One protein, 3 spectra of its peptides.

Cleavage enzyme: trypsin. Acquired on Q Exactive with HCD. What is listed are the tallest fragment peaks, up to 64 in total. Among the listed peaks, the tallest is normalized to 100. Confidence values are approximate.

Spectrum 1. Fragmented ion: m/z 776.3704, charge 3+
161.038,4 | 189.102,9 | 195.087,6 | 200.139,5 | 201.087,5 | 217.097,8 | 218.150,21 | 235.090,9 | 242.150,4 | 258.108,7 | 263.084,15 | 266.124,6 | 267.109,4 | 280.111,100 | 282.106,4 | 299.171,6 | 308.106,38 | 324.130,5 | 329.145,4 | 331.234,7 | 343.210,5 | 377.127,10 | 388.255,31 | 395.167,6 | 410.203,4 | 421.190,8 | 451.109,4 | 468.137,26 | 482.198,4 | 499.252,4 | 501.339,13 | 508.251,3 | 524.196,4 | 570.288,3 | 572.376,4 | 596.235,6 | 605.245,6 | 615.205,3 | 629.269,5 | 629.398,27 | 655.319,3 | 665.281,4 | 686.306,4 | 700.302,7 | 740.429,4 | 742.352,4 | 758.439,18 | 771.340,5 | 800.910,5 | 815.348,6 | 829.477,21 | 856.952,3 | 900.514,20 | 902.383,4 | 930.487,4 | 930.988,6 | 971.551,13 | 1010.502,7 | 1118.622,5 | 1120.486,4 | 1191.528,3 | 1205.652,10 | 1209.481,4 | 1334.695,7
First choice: C[Carbamidomethyl]FC[Carbamidomethyl]FLAGHESFAAAEGAIGIAK [99%]
Ion assignments: 280.11 -> a2, 308.11 -> b2, 388.26 -> y4, 629.40 -> y7, 468.14 -> b3, 829.48 -> y9, 218.15 -> y2, 900.51 -> y10, 758.44 -> y8, 971.55 -> y11, 501.34 -> y5, 1205.65 -> y13, 421.19 -> internal-C[Carbamidomethyl]FL, 1010.50 -> y20^2, 1334.70 -> y14, 258.11 -> internal-AEG, 331.23 -> y3, 195.09 -> internal-GH, 930.99 -> y19^2 iso1, 299.17 -> internal-GAIG, 605.25 -> b10^2, 596.24 -> b10-H2O^2, 395.17 -> internal-AGHE, 266.12 -> internal-AGH, 200.14 -> y2-H2O, 1118.62 -> y12, 201.09 -> internal-AE, 324.13 -> internal-GHE, 572.38 -> y6, 930.49 -> y19^2, 329.15 -> internal-AAEG, 1209.48 -> b10, 242.15 -> internal-LAG, 740.43 -> y8-H2O, 267.11 -> internal-HE, 856.95 -> y18^2, 615.21 -> b4

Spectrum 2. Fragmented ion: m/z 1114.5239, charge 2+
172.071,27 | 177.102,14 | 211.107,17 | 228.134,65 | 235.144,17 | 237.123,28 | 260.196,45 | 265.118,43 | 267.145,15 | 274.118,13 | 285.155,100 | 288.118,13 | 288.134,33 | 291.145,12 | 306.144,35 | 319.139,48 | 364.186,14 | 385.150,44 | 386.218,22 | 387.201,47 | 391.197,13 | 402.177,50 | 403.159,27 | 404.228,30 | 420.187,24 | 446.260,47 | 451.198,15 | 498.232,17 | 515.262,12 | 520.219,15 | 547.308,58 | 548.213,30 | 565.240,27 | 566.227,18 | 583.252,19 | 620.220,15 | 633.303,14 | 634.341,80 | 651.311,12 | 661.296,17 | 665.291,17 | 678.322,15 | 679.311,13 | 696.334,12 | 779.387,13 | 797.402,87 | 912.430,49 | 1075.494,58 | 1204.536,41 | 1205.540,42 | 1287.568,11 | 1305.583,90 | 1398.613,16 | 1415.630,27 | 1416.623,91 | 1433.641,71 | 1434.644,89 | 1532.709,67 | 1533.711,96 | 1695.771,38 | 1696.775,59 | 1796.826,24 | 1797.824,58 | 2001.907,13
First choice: INGFTYVQTEYDYSTGELK [99%]
Ion assignments: 285.16 -> b3, 1533.71 -> y13 iso1, 1416.62 -> y12-NH3, 1305.58 -> y11, 1434.64 -> y12 iso1, 797.40 -> y7, 634.34 -> y6, 1433.64 -> y12, 1532.71 -> y13, 228.13 -> b2, 1696.78 -> y14 iso1, 1075.49 -> y9, 547.31 -> y5, 912.43 -> y8, 319.14 -> internal-NGF, 446.26 -> y4, 260.20 -> y2, 265.12 -> internal-TY, 1205.54 -> y10 iso1, 1204.54 -> y10, 1695.77 -> y14, 306.14 -> internal-GFT, 288.13 -> internal-GFT-H2O, 237.12 -> internal-TY-CO, 1415.63 -> y12-H2O, 172.07 -> internal-NG, 1796.83 -> y15, 420.19 -> internal-NGFT, 211.11 -> b2-NH3, 678.32 -> b6-H2O, 267.15 -> b3-H2O, 364.19 -> internal-TYV, 679.31 -> b6-NH3, 391.20 -> internal-YVQ, 288.12 -> internal-TGE, 779.39 -> y7-H2O, 696.33 -> b6, 515.26 -> b5-H2O, 1287.57 -> y11-H2O

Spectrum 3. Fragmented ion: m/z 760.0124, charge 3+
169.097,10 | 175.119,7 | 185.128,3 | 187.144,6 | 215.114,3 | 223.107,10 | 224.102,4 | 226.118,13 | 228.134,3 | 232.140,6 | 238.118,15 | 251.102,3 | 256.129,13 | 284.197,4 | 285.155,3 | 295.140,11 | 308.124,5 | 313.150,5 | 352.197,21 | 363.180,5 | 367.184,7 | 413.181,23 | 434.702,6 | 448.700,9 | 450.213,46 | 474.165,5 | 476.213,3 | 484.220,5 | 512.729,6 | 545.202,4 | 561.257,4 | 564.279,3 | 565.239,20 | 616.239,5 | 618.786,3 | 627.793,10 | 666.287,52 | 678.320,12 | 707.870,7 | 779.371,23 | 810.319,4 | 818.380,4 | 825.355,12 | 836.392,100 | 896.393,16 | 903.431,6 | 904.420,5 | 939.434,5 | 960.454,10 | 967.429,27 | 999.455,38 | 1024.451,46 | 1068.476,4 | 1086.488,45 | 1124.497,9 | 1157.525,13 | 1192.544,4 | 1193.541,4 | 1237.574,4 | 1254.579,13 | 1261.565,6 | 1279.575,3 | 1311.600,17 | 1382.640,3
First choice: TLHPDNM[Oxidation]AAGPASYGLTDSMGR [99%]
Ion assignments: 836.39 -> y8, 666.29 -> y6, 450.21 -> y4, 1024.45 -> b10, 1086.49 -> y10, 999.46 -> y9, 967.43 -> b9, 413.18 -> b7^2, 779.37 -> y7, 352.20 -> b3, 565.24 -> y5, 1311.60 -> y13, 896.39 -> b8, 238.12 -> internal-PAS-H2O, 1157.53 -> y11, 226.12 -> internal-AGP, 1254.58 -> y12, 256.13 -> internal-PAS, 678.32 -> b6, 825.36 -> b7, 169.10 -> internal-PA, 627.79 -> y12^2, 960.45 -> b10-CH4SO, 223.11 -> internal-SY-CO, 448.70 -> b8^2, 175.12 -> y1, 903.43 -> b9-CH4SO, 232.14 -> y2, 1261.57 -> b13-H2O, 512.73 -> b10^2, 187.14 -> a2, 313.15 -> internal-GPAS, 474.17 -> internal-PDNM[Oxidation], 308.12 -> internal-SYG, 363.18 -> y3, 484.22 -> b9^2, 616.24 -> internal-PDNM[Oxidation]AA, 939.43 -> a9, 561.26 -> b11^2, 1068.48 -> y10-H2O, 818.38 -> y8-H2O, 1193.54 -> b12 iso1, 1192.54 -> b12, 545.20 -> internal-PDNM[Oxidation]A, 215.11 -> y2-NH3, 618.79 -> y12-H2O^2, 476.21 -> internal-PASYG, 1279.58 -> b13, 1382.64 -> y14, 564.28 -> b5, 251.10 -> internal-SY

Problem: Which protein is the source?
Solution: GGGtGRT protein (Cthe_1767, A3DGA9, Acetivibrio thermocellus).

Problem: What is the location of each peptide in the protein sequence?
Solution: CFCFLAGHESFAAAEGAIGIAK (118-139), INGFTYVQTEYDYSTGELK (167-185), TLHPDNMAAGPASYGLTDSMGR (265-286).

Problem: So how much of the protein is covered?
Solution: 19% of the protein: 63 of 333 residues.